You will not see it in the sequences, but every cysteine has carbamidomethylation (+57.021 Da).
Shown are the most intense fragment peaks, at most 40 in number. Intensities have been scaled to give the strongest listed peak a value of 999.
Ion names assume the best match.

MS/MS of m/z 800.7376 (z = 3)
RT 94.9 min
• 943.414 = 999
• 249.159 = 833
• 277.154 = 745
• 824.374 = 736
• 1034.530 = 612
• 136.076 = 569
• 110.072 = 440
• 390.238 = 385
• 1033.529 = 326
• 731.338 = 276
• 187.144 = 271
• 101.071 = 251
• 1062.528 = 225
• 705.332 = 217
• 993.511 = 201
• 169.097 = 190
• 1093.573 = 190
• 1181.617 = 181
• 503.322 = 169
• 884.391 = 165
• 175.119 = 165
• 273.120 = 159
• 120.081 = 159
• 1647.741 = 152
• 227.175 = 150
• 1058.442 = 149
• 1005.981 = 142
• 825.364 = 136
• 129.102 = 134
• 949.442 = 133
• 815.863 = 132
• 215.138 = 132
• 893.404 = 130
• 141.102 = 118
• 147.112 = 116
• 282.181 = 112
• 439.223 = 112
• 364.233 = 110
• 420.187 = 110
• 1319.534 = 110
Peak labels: H immonium at 110.072 | Y immonium at 136.076 | y1 at 175.119 | internal II at 227.175 | a2 at 249.159 | b2 at 277.154 | internal ILH at 364.233 | b3 at 390.238 | b4 at 503.322 | y5 at 731.338 | y14-17(2+) at 815.863 | y14(2+) at 824.374 | y15-17(2+) at 884.391 | y7 at 943.414 | y16(2+) at 949.442 | y17(2+) at 1005.981 | y8 at 1058.442 | y18(2+) at 1062.528 | y14 at 1647.741
Assignment: YIIILHPGIANHDPDYETYR
Probability: 90%
Elemental formula: C111H162N28O32; Error: -0.0 ppm; Source protein: Sucrase-isomaltase, intestinal (Mgam2-ps, A0A571BDS5); Protein positions: 401-420; Protein's organism: Mus musculus

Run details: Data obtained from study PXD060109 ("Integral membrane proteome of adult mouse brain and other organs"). The sample was obtained from Mus musculus. Conditions of this sample: genotype: wild type; material: intestine; extract: integral membrane fraction (carbonate-extracted); time: adult. Peptides were produced with trypsin as the protease.